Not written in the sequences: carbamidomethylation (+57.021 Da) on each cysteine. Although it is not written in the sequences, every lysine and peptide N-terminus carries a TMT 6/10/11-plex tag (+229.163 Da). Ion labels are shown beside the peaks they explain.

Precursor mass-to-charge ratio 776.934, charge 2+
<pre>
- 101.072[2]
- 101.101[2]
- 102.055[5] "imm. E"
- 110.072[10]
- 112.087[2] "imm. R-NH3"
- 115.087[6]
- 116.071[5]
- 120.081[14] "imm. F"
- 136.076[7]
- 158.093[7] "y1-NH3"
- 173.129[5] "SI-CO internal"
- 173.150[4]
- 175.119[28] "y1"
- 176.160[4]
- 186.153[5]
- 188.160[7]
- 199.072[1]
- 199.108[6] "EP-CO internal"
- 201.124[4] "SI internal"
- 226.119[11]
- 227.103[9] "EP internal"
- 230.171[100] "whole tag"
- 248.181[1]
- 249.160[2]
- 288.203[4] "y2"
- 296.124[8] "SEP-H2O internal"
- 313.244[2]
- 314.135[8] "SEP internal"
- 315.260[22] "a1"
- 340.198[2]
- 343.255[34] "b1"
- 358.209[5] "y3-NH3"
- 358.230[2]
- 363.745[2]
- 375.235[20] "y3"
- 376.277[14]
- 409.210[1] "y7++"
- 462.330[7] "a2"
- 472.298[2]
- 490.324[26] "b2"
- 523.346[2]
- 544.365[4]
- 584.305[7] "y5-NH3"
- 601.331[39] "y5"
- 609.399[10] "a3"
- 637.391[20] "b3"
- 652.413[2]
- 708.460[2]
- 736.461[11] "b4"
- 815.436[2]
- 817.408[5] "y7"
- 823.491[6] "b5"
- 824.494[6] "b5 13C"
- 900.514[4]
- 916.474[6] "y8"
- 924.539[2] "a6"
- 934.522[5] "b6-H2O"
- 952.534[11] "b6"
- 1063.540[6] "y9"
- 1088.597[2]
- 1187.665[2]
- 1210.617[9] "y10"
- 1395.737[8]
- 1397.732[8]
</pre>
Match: LFFVSEPQ(deam)SIR 98%
Elemental formula: C70[13C]4H114N15[15N]O20 | Theoretical neutral mass: 1551.8500 Da | Cleavages seen: 9 of 10 | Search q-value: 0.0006 | Protein match: Titin (Ttn, A2ASS6)

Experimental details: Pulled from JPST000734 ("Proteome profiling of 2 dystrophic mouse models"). The sample analysed here came from Mus musculus. Recorded for this sample: strain: C57BL/6 background; material: tibialis anterior muscle; health: mixed: healthy and Duchenne muscular dystrophy models; time: 80 weeks of age; multiplexed genotypes: wild type, mdx, mdx52 (3 mice each); fraction: IEF fraction 54. Proteins were subjected to digestion with trypsin. Spectra were recorded on Q Exactive using HCD fragmentation.